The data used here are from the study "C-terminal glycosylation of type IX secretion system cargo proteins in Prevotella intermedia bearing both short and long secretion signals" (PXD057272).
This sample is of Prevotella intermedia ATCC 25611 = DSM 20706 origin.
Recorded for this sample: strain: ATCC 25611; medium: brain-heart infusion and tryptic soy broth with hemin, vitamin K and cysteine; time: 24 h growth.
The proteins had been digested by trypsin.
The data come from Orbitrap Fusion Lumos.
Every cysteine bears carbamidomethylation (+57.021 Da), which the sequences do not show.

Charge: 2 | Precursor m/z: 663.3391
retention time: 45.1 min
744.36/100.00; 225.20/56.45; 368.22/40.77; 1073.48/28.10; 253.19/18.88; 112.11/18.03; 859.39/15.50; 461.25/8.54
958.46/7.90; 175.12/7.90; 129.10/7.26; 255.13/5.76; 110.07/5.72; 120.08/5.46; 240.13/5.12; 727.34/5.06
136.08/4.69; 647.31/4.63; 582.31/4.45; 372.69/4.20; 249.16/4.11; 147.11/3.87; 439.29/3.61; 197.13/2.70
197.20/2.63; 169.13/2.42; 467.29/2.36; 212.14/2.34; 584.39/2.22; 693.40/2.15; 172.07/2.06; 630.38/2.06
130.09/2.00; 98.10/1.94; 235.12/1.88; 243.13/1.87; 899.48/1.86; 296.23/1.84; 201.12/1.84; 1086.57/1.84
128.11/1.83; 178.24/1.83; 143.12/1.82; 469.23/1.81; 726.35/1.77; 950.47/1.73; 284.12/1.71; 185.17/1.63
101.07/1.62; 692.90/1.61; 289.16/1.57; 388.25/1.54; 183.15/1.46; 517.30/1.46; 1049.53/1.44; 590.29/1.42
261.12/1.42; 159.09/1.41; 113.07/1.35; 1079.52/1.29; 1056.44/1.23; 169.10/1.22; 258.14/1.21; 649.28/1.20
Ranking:
- (+26)-LLDVDPGEATNR (confidence 85%)
PTMs: an acetaldehyde adduct on the N-terminus; Calculated mass: 1324.6623 Da; Mass error: +1.0 ppm; Explained intensity: 76%; Bonds covered: 9 of 11; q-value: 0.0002; Order not shown by the fragments: L1-L2, A9-T10
Peak assignments: a1 112.11, y1 175.12, a2 225.20, b2 253.19, internal-PGE 284.12, y2 289.16, b3 368.22, y7^2 372.69, a4 439.29, y4 461.25, b4 467.29, b5 582.31, y5 590.29, y6 647.31, y7-H2O 726.35, y7-NH3 727.34, y7 744.36, y8 859.39, y9 958.46, y10 1073.48